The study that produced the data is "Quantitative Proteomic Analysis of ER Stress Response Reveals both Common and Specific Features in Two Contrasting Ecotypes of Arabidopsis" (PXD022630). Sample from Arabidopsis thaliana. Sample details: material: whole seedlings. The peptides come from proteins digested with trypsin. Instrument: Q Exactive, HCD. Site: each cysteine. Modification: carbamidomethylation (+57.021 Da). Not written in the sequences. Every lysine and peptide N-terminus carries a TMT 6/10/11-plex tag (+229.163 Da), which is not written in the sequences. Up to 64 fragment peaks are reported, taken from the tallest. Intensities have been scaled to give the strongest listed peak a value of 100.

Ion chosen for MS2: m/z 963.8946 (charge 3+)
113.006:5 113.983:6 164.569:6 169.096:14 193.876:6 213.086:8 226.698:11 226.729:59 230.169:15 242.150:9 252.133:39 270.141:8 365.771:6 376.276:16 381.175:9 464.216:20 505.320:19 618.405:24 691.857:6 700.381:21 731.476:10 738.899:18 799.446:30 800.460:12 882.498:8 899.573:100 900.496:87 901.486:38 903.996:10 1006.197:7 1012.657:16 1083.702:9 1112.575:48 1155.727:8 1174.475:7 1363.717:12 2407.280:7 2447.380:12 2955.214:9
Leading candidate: QNLDVTPDPATIIQAALPAILEK, probability 0.99
Modified residues: only the fixed ones
Molecular formula: C125[13C]8H223N29[15N]2O39
Precursor mass error: -0.3 ppm
Explained intensity: 73%
Cleavages seen: 11 of 22
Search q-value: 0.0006
Annotated peaks:
113.006 5 ?
113.983 6 ?
164.569 6 ?
169.096 14 internal PA
193.876 6 ?
213.086 8 internal PD
226.698 11 ?
226.729 59 ?
230.169 15 cleaved tag
242.150 9 internal IQ
252.133 39 internal PAT-H2O
270.141 8 internal PAT
365.771 6 ?
376.276 16 y1
381.175 9 internal PDPA
464.216 20 ?
505.320 19 y2
618.405 24 y3
691.857 6 ?
700.381 21 b4
731.476 10 y4
738.899 18 ?
799.446 30 b5
800.460 12 b5 isotope
882.498 8 b6-H2O
899.573 100 y6
900.496 87 b6
901.486 38 b6 isotope
903.996 10 ?
1006.197 7 ?
1012.657 16 y7
1083.702 9 y8
1112.575 48 b8
1155.727 8 ?
1174.475 7 ?
1363.717 12 b11-H2O
2407.280 7 ?
2447.380 12 ?
2955.214 9 ?